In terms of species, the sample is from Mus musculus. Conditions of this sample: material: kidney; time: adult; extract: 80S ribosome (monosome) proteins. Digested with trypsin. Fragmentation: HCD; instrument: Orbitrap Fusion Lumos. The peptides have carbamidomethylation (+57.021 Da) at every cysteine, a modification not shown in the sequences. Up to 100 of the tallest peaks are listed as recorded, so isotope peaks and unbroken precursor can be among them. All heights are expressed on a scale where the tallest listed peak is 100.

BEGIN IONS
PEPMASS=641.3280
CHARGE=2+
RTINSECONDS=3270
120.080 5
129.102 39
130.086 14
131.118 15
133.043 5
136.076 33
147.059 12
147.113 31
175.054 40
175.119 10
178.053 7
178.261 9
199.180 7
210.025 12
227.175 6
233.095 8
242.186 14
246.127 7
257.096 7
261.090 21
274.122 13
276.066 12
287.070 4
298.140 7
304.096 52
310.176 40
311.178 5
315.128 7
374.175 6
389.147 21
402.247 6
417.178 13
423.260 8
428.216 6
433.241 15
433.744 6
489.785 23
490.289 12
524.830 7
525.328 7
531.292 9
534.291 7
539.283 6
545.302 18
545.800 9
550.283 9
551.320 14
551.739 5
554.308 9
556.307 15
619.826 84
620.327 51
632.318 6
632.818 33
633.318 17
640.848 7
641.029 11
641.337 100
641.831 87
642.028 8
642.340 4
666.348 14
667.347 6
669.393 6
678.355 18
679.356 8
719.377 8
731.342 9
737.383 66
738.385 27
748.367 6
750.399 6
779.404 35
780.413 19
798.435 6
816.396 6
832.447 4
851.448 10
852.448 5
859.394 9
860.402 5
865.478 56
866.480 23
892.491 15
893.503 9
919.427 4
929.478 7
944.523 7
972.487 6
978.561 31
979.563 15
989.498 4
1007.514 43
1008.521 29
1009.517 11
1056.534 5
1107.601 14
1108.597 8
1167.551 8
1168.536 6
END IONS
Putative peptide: [+43.0058]-MELKADQLYK
Reliability: 90%
Other possibilities: -
Formula: C56H92N14O18S
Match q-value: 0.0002
Observed mass: 1280.641 Da
Order not shown by the fragments: none
Fragment assignments: {"129.102": "y(1)-H2O", "130.086": "y(1)-NH3", "136.076": "imm(Y)", "147.059": "a(1)", "147.113": "y(1)", "175.054": "b(1)", "242.186": "internal-LK", "304.096": "b(2)", "310.176": "y(2)", "311.178": "y(2) M+1", "315.128": "internal-ADQ", "417.178": "b(3)", "423.260": "y(3)", "428.216": "internal-ADQL", "433.241": "y(7)++", "433.744": "y(7)++ M+1", "489.785": "y(8)++", "490.289": "y(8)++ M+1", "534.291": "y(4)-NH3", "545.302": "y(9)-H2O++", "545.800": "y(9)-H2O++ M+1", "551.320": "y(4)", "554.308": "y(9)++", "632.318": "prec-H2O++", "632.818": "prec-NH3++", "633.318": "prec-NH3++ M+1", "666.348": "y(5)", "667.347": "y(5) M+1", "719.377": "y(6)-H2O", "731.342": "b(6)", "737.383": "y(6)", "738.385": "y(6) M+1", "859.394": "b(7)", "860.402": "b(7) M+1", "865.478": "y(7)", "866.480": "y(7) M+1", "972.487": "b(8)", "978.561": "y(8)", "979.563": "y(8) M+1", "1107.601": "y(9)", "1108.597": "y(9) M+1"}